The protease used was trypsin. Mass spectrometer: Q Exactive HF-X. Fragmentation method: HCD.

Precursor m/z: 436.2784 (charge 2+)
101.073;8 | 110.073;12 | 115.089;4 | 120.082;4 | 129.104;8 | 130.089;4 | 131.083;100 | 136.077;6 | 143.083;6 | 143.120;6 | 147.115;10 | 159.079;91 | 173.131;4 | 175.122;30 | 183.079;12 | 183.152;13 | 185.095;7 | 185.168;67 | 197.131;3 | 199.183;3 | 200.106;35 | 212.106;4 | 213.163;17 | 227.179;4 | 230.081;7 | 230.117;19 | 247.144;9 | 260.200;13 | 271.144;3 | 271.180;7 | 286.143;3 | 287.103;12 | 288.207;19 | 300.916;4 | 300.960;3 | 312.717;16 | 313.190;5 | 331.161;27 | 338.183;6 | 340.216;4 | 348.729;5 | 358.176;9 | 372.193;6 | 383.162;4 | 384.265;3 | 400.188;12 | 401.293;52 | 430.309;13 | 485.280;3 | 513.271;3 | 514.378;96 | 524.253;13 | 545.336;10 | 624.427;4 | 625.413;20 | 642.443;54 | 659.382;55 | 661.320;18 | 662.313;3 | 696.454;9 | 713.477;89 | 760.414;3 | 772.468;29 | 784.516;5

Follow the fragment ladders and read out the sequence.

Charge 2+ and m/z 436.2784 put the neutral mass of the precursor at 870.542 Da.

Start at 19.018 (water plus a proton) and follow the y series from the C-terminus:
y1 175.122: +156.104 = R
y2 288.207: +113.085 = L/I
y3 401.293: +113.086 = L/I
y4 514.378: +113.085 = L/I
y5 642.443: +128.065 = Q
y6 713.477: +71.034 = A
y7 784.516: +71.039 = A
Mass difference, last y ion to MH+: 87.03 = S

b series (read from the N-terminus; start 1.007, a proton):
b2 159.079: +158.072 = possibly A + S, or G + T
b3 230.117: +71.038 = A
b4 358.176: +128.059 = Q

The match is the peptide SAAQIILR. Its calculated mass is 870.529 Da. These steps cannot tell L from I.

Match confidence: confident
Assigned peaks: y1 (175.122) | y2 (288.207) | y3 (401.293) | y4 (514.378) | y5 (642.443) | y6 (713.477) | y7 (784.516) | b2 (159.079) | b3 (230.117) | b4 (358.176) | y2-NH3 (271.180) | y3-NH3 (384.265) | y5-NH3 (625.413) | y6-NH3 (696.454) | y6-NH3^2+ (348.729) | b3-H2O (212.106) | a2 (131.083) | int(AA-CO) (115.089) | int(AA) (143.083) | int(II-CO) (199.183) | int(AQ) (200.106) | int(II) (227.179) | int(AAQ) (271.144) | int(AQI) (313.190) | Q immonium (101.073)